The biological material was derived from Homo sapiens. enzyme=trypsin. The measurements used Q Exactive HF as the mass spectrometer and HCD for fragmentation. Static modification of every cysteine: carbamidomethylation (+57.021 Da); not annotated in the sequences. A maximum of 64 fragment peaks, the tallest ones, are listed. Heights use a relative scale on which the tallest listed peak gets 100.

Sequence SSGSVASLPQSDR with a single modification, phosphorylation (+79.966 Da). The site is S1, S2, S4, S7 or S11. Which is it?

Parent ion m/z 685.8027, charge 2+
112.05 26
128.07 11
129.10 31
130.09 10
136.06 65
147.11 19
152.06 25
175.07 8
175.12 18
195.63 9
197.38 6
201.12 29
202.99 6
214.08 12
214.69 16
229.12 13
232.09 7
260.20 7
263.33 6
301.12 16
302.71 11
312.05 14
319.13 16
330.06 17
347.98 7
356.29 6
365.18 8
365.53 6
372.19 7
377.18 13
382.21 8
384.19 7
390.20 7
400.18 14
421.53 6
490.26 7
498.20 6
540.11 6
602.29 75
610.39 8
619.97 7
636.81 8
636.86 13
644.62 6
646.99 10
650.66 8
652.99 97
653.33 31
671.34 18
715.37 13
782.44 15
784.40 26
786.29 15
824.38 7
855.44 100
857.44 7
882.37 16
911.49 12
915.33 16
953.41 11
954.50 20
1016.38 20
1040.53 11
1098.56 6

There is a fit between b4 at 319.13, y7 at 882.37 and y8 at 953.41 and S7, and none between b4 at 319.13, y7 at 882.37 and y8 at 953.41 and S4. Ion(s) y3 at 377.18, y5 at 602.29 and y6 at 715.37: match for S7, no match for S11. It is S7, and not S2, that fits b4 at 319.13, y7 at 882.37 and y8 at 953.41. SSGSVAS[+79.9663]LPQSDR, modified at S7.

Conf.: very strong, 99%
Assignments: 855.44 -> y8-H3PO4, 602.29 -> y5, 784.40 -> y7-H3PO4, 954.50 -> y9-H3PO4, 671.34 -> b8-H3PO4, 175.12 -> y1, 301.12 -> b4-H2O, 319.13 -> b4, 882.37 -> y7, 400.18 -> b5-H2O, 715.37 -> y6, 377.18 -> y3, 214.08 -> b3-H2O, 953.41 -> y8, 636.81 -> precursor-H3PO4++, 175.07 -> b2, 232.09 -> b3, 1098.56 -> y11-H3PO4